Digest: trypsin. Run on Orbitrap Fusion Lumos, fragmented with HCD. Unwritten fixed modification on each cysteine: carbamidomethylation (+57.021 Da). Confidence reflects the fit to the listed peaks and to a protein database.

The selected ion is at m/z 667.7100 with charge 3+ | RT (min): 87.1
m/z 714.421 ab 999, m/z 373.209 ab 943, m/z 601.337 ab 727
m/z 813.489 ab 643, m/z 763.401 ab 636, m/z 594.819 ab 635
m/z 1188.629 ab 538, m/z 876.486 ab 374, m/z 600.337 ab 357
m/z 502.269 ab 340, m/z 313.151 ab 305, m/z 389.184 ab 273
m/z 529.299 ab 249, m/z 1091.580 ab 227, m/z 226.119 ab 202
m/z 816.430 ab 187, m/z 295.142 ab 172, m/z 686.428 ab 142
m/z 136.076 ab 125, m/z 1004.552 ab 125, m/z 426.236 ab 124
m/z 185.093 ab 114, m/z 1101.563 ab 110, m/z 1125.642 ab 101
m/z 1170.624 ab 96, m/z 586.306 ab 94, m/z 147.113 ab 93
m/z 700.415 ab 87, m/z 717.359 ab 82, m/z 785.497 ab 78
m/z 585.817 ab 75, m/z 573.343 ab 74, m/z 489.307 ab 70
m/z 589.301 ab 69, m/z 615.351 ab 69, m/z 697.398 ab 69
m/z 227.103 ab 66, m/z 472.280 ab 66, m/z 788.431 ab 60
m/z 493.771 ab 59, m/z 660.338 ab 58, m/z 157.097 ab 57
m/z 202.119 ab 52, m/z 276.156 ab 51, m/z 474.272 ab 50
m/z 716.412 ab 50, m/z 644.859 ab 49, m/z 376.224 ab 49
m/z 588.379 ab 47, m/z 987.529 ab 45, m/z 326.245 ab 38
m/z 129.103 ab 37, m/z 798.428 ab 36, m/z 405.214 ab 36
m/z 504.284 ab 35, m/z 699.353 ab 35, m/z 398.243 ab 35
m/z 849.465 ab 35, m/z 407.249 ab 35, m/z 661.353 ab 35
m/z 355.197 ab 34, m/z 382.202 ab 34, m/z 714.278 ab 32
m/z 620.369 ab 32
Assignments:
714.421 → b6
373.209 → y3
601.337 → b5
813.489 → b7
763.401 → y7
594.819 → y11^2
1188.629 → y11
876.486 → y8
600.337 → y6
502.269 → b4
313.151 → int PSQ
389.184 → b3
529.299 → y5
1091.580 → y10
226.119 → b2
295.142 → int PSQ-H2O
686.428 → a6
136.076 → imm(Y)
1004.552 → y9
426.236 → int PSQL
185.093 → int PS
1125.642 → b10
1170.624 → y11-H2O
586.306 → y11-NH3^2
147.113 → y1
785.497 → a7
585.817 → y11-H2O^2
573.343 → a5
489.307 → int YLVL
589.301 → int PSQLY
697.398 → b6-NH3
227.103 → int PE
472.280 → y4
493.771 → y9-H2O^2
660.338 → int PSQLYA
157.097 → int GV
276.156 → y2
474.272 → a4
376.224 → int YLV
326.245 → int LVL
129.103 → y1-H2O
405.214 → int QYL
504.284 → int QYLV
355.197 → y3-H2O
382.202 → y7^2
Putative peptide: PQYLVLVPSQLYAGVPEK
Reliability: secure
Mods: none
Molecular formula: C95H149N21O26
Monoisotopic mass: 2000.0983 Da
Intensity explained: 90%
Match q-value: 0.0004
Measured neutral mass: 2000.108 Da